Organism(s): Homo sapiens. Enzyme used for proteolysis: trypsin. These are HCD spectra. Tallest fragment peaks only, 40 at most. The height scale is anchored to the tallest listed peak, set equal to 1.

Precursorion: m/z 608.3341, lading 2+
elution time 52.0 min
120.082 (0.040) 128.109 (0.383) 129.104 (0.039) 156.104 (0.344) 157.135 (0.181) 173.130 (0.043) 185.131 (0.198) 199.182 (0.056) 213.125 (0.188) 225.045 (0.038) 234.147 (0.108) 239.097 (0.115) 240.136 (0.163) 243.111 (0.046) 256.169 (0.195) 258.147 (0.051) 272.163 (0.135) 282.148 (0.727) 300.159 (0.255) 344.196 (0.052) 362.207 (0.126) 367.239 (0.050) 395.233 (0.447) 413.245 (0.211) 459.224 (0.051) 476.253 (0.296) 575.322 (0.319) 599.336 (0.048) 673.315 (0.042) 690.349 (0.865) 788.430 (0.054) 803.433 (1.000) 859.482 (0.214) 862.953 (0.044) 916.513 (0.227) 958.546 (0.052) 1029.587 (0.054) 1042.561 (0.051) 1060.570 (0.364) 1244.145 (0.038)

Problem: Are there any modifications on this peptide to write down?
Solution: Yes. Modification entry: acetylation on the N-terminus.

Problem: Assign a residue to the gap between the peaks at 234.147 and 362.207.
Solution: Peak-to-peak difference 128.060; matches glutamine (Q), residue mass 128.059.

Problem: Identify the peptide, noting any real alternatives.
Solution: (ac)-IGSLIDVNQSK
ID confidence: 99%

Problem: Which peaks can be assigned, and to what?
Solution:
| m/z | ion |
|---|---|
| 128.109 | a1 |
| 129.104 | y1-H2O |
| 156.104 | b1 |
| 185.131 | a2 |
| 213.125 | b2 |
| 234.147 | y2 |
| 240.136 | internal GSL-H2O |
| 243.111 | internal NQ |
| 258.147 | internal GSL |
| 272.163 | a3 |
| 282.148 | b3-H2O |
| 300.159 | b3 |
| 344.196 | y3-H2O |
| 362.207 | y3 |
| 395.233 | b4-H2O |
| 413.245 | b4 |
| 459.224 | y4-NH3 |
| 476.253 | y4 |
| 575.322 | y5 |
| 599.336 | precursor-H2O^2 |
| 673.315 | y6-NH3 |
| 690.349 | y6 |
| 803.433 | y7 |
| 916.513 | y8 |
| 1042.561 | y10-H2O |
| 1060.570 | y10 |